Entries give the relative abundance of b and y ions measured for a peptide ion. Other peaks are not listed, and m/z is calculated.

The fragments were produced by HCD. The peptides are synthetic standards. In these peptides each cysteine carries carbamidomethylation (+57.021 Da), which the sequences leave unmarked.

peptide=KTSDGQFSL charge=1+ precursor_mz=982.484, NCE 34
219.134 ... 9 "y2"
230.150 ... 9 "b2"
317.182 ... 12 "b3"
366.202 ... 14 "y3"
432.209 ... 100 "b4"
494.261 ... 3 "y4"
617.289 ... 54 "b6"
666.309 ... 3 "y6"
753.341 ... 4 "y7"
764.357 ... 54 "b7"
851.389 ... 28 "b8"
854.389 ... 7 "y8"

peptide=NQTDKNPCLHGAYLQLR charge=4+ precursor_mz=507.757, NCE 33
175.119 ... 33 "y1"
243.109 ... 21 "b2"
265.176 ... 5 "y4++"
288.203 ... 43 "y2"
344.156 ... 2 "b3"
346.708 ... 3 "y5++"
416.262 ... 90 "y3"
443.236 ... 31 "y11+++"
479.267 ... 29 "y8++"
523.949 ... 9 "y13+++"
529.346 ... 45 "y4"
535.809 ... 8 "y9++"
595.974 ... 14 "y15+++"
615.824 ... 19 "y10++"
664.351 ... 100 "y11++"
692.409 ... 37 "y5"
721.372 ... 26 "y12++"
750.338 ... 6 "b13++"
763.446 ... 16 "y6"
785.420 ... 10 "y13++"
820.468 ... 68 "y7"
957.526 ... 31 "y8"
1070.611 ... 11 "y9"
1327.694 ... 2 "y11"

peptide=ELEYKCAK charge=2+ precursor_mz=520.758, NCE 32
147.113 ... 38 "y1"
243.134 ... 29 "b2"
335.173 ... 18 "y5++"
378.181 ... 36 "y3"
399.694 ... 16 "y6++"
456.236 ... 48 "y7++"
506.276 ... 53 "y4"
669.339 ... 65 "y5"
798.381 ... 100 "y6"

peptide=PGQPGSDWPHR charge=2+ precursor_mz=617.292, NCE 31
155.081 ... 7 "b2"
175.119 ... 8 "y1"
283.140 ... 44 "b3"
312.178 ... 1 "y2"
409.231 ... 14 "y3"
476.225 ... 17 "y8++"
540.255 ... 1 "y9++"
595.310 ... 27 "y4"
639.273 ... 5 "b7"
710.337 ... 2 "y5"
797.369 ... 2 "y6"
825.353 ... 2 "b8"
854.390 ... 8 "y7"
951.443 ... 100 "y8"
1136.523 ... 9 "y10"

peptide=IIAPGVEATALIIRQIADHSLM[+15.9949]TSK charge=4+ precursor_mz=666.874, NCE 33
147.113 ... 11 "y1"
227.175 ... 100 "b2"
234.145 ... 3 "y2"
298.213 ... 25 "b3"
335.193 ... 4 "y3"
410.205 ... 9 "y7++"
482.228 ... 4 "y4"
595.312 ... 8 "y5"
662.366 ... 7 "y18+++"
682.344 ... 11 "y6"
705.381 ... 17 "y19+++"
738.403 ... 9 "y20+++"
757.411 ... 22 "y21+++"
758.401 ... 17 "y13++"
789.762 ... 100 "y22+++"
813.441 ... 33 "y23+++"
814.943 ... 11 "y14++"
819.403 ... 16 "y7"
871.485 ... 11 "y15++"
907.004 ... 15 "y16++"
957.527 ... 26 "y17++"
993.046 ... 27 "y18++"
1005.467 ... 5 "y9"
1057.567 ... 31 "y19++"
1107.102 ... 7 "y20++"
1135.612 ... 18 "y21++"

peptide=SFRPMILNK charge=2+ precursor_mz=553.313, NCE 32
147.113 ... 100 "y1"
235.108 ... 4 "b2"
244.166 ... 5 "y4++"
261.156 ... 20 "y2"
374.240 ... 8 "y3"
391.209 ... 12 "b3"
619.302 ... 15 "b5"
715.417 ... 4 "y6"
732.386 ... 38 "b6"
845.470 ... 40 "b7"
959.513 ... 22 "b8"